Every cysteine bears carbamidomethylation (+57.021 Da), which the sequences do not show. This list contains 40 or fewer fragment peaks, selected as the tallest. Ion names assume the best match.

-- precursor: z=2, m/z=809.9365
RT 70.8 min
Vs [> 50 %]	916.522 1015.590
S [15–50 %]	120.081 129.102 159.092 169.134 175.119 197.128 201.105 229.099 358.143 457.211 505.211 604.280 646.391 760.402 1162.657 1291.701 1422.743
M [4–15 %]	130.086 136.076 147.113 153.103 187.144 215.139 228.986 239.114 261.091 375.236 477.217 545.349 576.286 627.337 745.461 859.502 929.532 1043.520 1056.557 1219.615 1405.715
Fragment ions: y1 175.12, y3 375.24, y6 646.39, y7 745.46, y8 859.50, y9 916.52, y10 1015.59, y11 1162.66, y12 1291.70, y13 1422.74, y14^2 760.40, b2 197.13, b4 457.21, b5 604.28, y13-17 1405.72, a2 169.13, a5 576.29, internal-PM-28 201.11, internal-PM 229.10, internal-ME 261.09, internal-PME 358.14, internal-PMEF 505.21, immonium F 120.08
First choice: VPMEFVGNVTAVLSR, confident, 99%
Mods: none
Elemental formula: C72H119N19O21S
Calculated mass: 1617.8549 Da
Mass error: +2.2 ppm
Bond coverage: 11 of 14
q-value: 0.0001
Precursor neutral mass: 1617.858 Da

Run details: The sample: organism: Metallosphaera javensis; material: whole cells; treatment: none (host monoculture). Cleavage enzyme: trypsin. Fragmentation: HCD; instrument: Orbitrap Exploris 480.